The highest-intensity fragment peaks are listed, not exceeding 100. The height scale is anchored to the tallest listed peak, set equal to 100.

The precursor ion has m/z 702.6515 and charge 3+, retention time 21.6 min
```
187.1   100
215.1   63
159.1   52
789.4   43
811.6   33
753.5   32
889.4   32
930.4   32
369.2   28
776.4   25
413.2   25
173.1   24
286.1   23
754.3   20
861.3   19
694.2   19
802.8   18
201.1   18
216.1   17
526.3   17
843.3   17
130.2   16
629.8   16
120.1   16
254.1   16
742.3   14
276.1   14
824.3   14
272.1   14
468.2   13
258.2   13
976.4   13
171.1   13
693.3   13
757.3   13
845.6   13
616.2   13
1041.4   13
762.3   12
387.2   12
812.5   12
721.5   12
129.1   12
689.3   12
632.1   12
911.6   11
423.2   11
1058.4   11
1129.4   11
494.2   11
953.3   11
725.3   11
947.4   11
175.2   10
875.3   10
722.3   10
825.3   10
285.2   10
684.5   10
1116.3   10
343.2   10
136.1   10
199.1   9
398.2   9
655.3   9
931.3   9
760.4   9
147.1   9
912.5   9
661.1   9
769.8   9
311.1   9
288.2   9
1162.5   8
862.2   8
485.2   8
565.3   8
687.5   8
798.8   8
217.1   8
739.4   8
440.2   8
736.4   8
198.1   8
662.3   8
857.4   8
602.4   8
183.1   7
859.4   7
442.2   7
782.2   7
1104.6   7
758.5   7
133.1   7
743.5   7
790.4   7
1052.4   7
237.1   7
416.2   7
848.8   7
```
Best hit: LSQSLAGGEFYEAHMM[Oxidation]YR
Match probability: 95%
Close rivals: LSQSLAGGEFYEAHM[Oxidation]MYR (confidence 5%)
Chemical formula: C92H136N24O29S2
Monoisotopic mass: 2104.9346 Da
Error: -0.9 ppm
Matched intensity: 23%
Bond coverage: 12 of 17
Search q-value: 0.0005
Source protein: Golgi to ER traffic protein 4 homolog (CG9853, Q9VN19)
Position in protein: 29-46
Neutral mass: 2104.933 Da
Ion assignments (best match): y1 = 175.2, y3 = 485.2, y4 = 616.2, y5 = 753.5, y6 = 824.3, y8 = 1116.3, y11²⁺ = 725.3, y13²⁺ = 789.4, y15²⁺ = 889.4, b2 = 201.1, b4 = 416.2, b9 = 843.3, b15²⁺ = 811.6, y5-NH3 = 736.4, b2-H2O = 183.1, b3-H2O = 311.1, b4-H2O = 398.2, a2 = 173.1, Imm-F = 120.1, Imm-Y = 136.1

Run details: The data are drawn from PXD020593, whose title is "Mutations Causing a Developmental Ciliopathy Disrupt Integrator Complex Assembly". Species in the dataset: Drosophila melanogaster and Homo sapiens. Experimental condition: strain: S2. The enzyme used for digestion was trypsin. MS instrument: Orbitrap Fusion. The fragment scans are low resolution (about ±0.5 m/z).